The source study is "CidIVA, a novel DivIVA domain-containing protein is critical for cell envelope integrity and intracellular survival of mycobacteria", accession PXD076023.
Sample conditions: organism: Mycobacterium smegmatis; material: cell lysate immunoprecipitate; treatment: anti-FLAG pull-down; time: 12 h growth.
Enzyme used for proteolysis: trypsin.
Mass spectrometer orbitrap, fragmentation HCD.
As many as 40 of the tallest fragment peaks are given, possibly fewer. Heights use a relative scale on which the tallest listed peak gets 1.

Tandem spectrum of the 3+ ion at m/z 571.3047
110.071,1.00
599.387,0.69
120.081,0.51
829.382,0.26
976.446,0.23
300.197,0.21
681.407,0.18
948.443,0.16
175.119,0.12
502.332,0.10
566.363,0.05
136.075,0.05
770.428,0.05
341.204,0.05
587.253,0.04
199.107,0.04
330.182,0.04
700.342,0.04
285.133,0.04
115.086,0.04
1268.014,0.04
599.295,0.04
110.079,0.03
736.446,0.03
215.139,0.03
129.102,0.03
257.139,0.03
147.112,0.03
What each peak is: 175.119 y1, 502.332 y4, 599.387 y5, 300.197 y5(2+), 736.446 y6, 587.253 b5, 700.342 b6, 829.382 b7, 976.446 b8, 199.107 internal PT, 215.139 internal TI, 257.139 internal FH-CO, 285.133 internal FH, 110.071 immonium H, 120.081 immonium F
Best hit: (-17.03)-QGFRDIEFHPTILR
Estimated probability: 99%
Other candidates: n/a
Mods: cyclisation to pyroglutamate on the N-terminus; Precursor error: +4.7 ppm; Share of listed intensity explained: 81%; Bonds covered: 7 of 13